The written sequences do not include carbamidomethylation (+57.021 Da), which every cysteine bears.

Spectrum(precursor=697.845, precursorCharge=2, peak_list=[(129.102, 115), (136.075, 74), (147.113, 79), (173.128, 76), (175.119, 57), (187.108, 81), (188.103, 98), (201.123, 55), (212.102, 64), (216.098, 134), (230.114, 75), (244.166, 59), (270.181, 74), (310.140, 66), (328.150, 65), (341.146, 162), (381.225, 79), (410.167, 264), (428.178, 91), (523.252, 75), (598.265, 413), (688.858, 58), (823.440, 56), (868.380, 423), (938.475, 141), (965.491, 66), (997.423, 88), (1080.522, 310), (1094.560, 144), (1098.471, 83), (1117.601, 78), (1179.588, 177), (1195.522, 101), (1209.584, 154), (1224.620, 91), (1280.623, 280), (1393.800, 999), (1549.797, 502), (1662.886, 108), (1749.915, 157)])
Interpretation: NTVDENVYEIAK 0.90
PTMs: none
Calculated monoisotopic mass: 1393.6725 Da
Share of listed intensity explained: 22%
Bond coverage: 5 of 11
Observed mass: 1393.675 Da
Assigned peaks:
* 1080.522 = y9+
* 1280.623 = y11+
* 1179.588 = y10+
* 216.098 = b2+
* 129.102 = y1-H2O+
* 188.103 = a2+
* 147.113 = y1+
* 136.075 = immonium Y
* 965.491 = y8+
* 201.123 = y2-NH3+

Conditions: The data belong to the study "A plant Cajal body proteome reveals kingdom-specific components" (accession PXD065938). Species sampled: Nicotiana benthamiana. Recorded for this sample: material: leaf nuclear fractions and isolated Cajal bodies; extract: fluorescence-activated sorted nuclei and particles, crosslink reversed; method: label-free, Orbitrap Exploris 480, top20 HCD; pooled peak list. Protease used: trypsin. Processing: isotope clusters collapsed and converted to charge 1; other peaks left as measured.